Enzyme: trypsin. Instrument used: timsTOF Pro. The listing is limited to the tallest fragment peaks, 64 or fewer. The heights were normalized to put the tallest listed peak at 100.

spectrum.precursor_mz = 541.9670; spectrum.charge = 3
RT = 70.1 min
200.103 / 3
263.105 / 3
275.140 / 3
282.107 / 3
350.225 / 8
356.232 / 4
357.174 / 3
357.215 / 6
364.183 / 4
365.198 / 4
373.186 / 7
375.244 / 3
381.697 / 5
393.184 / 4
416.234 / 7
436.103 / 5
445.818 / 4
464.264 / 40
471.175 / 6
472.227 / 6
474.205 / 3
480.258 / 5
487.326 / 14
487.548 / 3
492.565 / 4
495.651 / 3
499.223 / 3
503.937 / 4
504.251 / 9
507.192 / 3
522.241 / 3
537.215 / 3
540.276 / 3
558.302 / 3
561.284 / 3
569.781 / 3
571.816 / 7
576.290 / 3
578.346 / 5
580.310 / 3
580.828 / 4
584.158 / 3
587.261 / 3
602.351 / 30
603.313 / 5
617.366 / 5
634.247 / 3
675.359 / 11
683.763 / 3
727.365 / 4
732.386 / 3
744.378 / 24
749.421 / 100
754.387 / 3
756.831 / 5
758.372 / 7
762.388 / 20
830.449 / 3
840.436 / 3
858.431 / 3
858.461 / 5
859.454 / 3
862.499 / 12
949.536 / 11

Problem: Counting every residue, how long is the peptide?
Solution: Peptide length = 14 residues.

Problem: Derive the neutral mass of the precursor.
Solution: The m/z less the proton mass (1.00728), all multiplied by 3, is 1622.879 Da.

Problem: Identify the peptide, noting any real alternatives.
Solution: {"VHINPNSLFDIQVK": "99%"}

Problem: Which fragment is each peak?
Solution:
  487.326 y(4)
  602.351 y(5)
  749.421 y(6)
  862.499 y(7)
  949.536 y(8)
  580.828 y(10)^2
  350.225 b(3)
  464.264 b(4)
  675.359 b(6)
  762.388 b(7)
  381.697 b(7)^2
  356.232 y(3)-H2O
  357.215 y(3)-NH3
  732.386 y(6)-NH3
  571.816 y(10)-H2O^2
  754.387 y(13)-NH3^2
  744.378 b(7)-H2O
  373.186 b(7)-NH3^2
  858.461 b(8)-NH3
  263.105 internal FD

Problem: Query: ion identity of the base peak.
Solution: m/z 749.421 is labelled y(6), which refers to the last 6 residues (FDIQVK), charge 1+.

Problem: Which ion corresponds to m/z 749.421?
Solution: m/z 749.421 = y(6); the last 6 residues (FDIQVK), charge 1+.